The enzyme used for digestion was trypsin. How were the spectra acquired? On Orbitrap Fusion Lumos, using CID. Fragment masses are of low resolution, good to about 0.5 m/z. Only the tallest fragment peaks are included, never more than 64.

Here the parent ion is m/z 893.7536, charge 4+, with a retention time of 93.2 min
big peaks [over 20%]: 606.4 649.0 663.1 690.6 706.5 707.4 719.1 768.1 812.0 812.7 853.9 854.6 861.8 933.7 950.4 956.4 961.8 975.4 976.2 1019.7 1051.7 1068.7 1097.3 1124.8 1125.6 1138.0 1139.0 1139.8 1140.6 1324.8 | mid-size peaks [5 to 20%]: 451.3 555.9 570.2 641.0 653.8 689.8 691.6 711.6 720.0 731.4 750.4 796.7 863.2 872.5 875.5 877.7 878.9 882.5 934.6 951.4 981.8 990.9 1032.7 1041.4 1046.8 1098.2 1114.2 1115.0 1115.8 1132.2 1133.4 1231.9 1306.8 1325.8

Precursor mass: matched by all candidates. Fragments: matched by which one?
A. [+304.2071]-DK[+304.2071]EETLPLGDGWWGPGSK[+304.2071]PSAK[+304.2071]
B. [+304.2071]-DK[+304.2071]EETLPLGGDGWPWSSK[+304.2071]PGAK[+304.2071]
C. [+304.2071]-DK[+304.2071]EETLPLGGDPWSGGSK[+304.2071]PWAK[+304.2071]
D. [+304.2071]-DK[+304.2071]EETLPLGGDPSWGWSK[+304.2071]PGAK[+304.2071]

A = [+304.2071]-DK[+304.2071]EETLPLGDGWWGPGSK[+304.2071]PSAK[+304.2071].

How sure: 0.99
Fragment assignments:
m/z 1124.8: y(16)++
m/z 719.1: y(9)++
m/z 706.5: y(4)
m/z 663.1: b(6)++
m/z 933.7: y(12)++
m/z 853.9: b(10)++
m/z 956.4: b(18)+++
m/z 690.6: y(8)++
m/z 1068.7: b(13)++
m/z 812.0: y(10)++
m/z 975.4: b(12)++
m/z 606.4: b(5)++
m/z 1097.3: b(14)++
m/z 1019.7: y(14)++
m/z 768.1: b(8)++
m/z 1051.7: y(21)+++
m/z 707.4: y(4) M+1
m/z 1324.8: b(6)
m/z 555.9: b(4)++
m/z 750.4: y(16)+++
m/z 882.5: b(11)++
m/z 711.6: b(7)++
m/z 451.3: y(1)
m/z 1231.9: y(18)++
m/z 1325.8: b(6) M+1
m/z 796.7: b(9)++
m/z 1041.4: b(21)+++
m/z 570.2: y(5)++
m/z 1306.8: b(6)-H2O